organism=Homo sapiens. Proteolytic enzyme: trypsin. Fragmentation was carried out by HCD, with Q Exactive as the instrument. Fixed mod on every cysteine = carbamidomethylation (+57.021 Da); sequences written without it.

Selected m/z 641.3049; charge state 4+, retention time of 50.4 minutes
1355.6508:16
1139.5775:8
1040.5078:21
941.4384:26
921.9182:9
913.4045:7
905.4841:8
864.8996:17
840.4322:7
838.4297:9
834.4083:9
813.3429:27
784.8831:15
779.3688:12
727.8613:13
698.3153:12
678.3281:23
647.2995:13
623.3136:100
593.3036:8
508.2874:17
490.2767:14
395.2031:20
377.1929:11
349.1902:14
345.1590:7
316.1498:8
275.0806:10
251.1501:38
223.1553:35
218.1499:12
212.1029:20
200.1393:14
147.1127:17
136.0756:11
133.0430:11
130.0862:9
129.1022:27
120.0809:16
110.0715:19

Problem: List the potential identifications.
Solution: HIGSIDPNCNVSEVVKDAYDMAK
ID confidence: 99%

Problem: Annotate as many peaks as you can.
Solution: {"Imm-H": 110.0715, "y(1)-H2O": 129.1022, "y(1)-NH3": 130.0862, "Imm-C(cam)": 133.0430, "Imm-Y": 136.0756, "y(1)": 147.1127, "y(2)-H2O": 200.1393, "int. PN": 212.1029, "y(2)": 218.1499, "a(2)": 223.1553, "b(2)": 251.1501, "int. NC": 275.0806, "int. SID": 316.1498, "y(3)": 349.1902, "b(4)-H2O": 377.1929, "b(4)": 395.2031, "b(5)-H2O": 490.2767, "b(5)": 508.2874, "b(6)": 623.3136, "y(17) 3+": 647.2995, "y(12) 2+": 678.3281, "y(6)": 698.3153, "y(13) 2+": 727.8613, "y(14) 2+": 784.8831, "y(7)": 813.3429, "b(8)": 834.4083, "y(15) 2+": 864.8996, "y(16)-NH3 2+": 913.4045, "y(16) 2+": 921.9182, "y(8)": 941.4384, "y(9)": 1040.5078, "y(10)": 1139.5775, "y(12)": 1355.6508}

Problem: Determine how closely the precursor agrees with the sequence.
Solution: Against the calculated m/z of 641.3045, the error is +0.6 ppm.